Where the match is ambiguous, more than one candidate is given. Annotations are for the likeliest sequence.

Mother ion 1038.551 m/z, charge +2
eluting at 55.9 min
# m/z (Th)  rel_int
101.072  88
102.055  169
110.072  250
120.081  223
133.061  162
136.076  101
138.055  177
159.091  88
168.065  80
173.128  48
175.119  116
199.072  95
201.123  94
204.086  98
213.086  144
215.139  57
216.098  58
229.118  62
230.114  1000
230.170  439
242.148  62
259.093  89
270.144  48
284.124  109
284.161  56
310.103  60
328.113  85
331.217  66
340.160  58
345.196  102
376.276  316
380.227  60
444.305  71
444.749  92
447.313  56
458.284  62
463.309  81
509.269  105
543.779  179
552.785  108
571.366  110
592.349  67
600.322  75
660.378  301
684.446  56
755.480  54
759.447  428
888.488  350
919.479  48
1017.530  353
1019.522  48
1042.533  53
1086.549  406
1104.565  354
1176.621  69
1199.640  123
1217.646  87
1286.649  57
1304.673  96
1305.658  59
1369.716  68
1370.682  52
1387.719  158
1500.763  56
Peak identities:
- y2, 230.11
- whole tag, 230.17
- b5, 759.45
- b8-H2O, 1086.55
- b8, 1104.57
- b7, 1017.53
- b6, 888.49
- b4, 660.38
- imm(E), 102.06
- y1, 133.06
- b11-H2O, 1387.72
- y2-NH3, 213.09
- b9-H2O, 1199.64
- b10, 1304.67
- int(LS), 201.12
- int(EE), 259.09
- imm(Q), 101.07
- b9, 1217.65
- b2, 444.31
- b1, 331.22
- int(EV), 229.12
- y3-H2O, 340.16
- int(SQ), 216.10
- int(TL), 215.14
- y10-NH3, 1042.53
- int(LS-CO), 173.13
Best hit: (+229.16)-TLSEVEESISTLISQPN, confident
Mods: a TMT 6/10/11-plex tag on the N-terminus | Molecular formula: C86[13C]4H151N20[15N]O34 | Monoisotopic mass: 2075.0837 Da | Intensity explained: 59% | Bond coverage: 11 of 16 | Protein: COMM domain-containing protein 1 (COMMD1, Q8N668) | Organism: Homo sapiens | Neutral mass: 2075.087 Da

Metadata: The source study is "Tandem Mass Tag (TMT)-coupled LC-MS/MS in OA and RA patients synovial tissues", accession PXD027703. This sample is of Homo sapiens origin. Recorded for this sample: run type: fraction series; material: synovial tissue; mixed groups: rheumatoid arthritis pools and osteoarthritis pools; extract: high pH reversed-phase peptide fraction. The digestion used trypsin. Which instrument and fragmentation? Q Exactive and HCD.